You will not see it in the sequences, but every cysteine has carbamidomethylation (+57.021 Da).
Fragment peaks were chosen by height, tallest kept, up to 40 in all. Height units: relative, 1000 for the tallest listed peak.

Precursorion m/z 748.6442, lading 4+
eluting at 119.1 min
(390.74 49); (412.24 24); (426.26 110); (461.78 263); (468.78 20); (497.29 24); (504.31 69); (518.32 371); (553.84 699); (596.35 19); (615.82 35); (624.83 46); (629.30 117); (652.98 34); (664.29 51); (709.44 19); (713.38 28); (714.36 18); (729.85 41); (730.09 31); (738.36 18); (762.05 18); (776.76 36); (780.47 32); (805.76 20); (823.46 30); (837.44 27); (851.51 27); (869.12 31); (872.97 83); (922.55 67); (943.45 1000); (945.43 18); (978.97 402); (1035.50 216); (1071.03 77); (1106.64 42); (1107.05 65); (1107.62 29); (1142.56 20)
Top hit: VRPGSVLAAALAPQEATEPVRDVSWDEK
Estimated confidence: fairly confident, 90%
PTMs: none
Calculated monoisotopic mass: 2990.5461 Da
Mass error: +0.5 ppm
Share of listed intensity explained: 86%
Cleavages seen: 9 of 27
Protein match: G protein-regulated inducer of neurite outgrowth 1 (Gprin1, Q3UNH4)
Taxon: Mus musculus
Order taken from the database: V1-V6, P13-V23, W25-K28
Annotation:
664.29,y5
943.45,y16^2
629.30,y16^3
978.97,y17^2
652.98,y17^3
1035.50,y18^2
1071.03,y19^2
714.36,y19^3
596.35,b6
709.44,b7
780.47,b8
390.74,b8^2
851.51,b9
426.26,b9^2
922.55,b10
461.78,b10^2
518.32,b11^2
553.84,b12^2
776.76,b23^3
805.76,b24^3
872.97,b18-NH3^2

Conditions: The analysed material came from Mus musculus. Experimental condition: run type: fraction series; strain: C57BL/6; material: hippocampus; extract: synaptosome fraction; treatment: DSSO cross-linking; fraction: SCX fraction 17. The sample was digested using trypsin. Mass spectrometer: LTQ Orbitrap Elite. Fragmentation method: CID.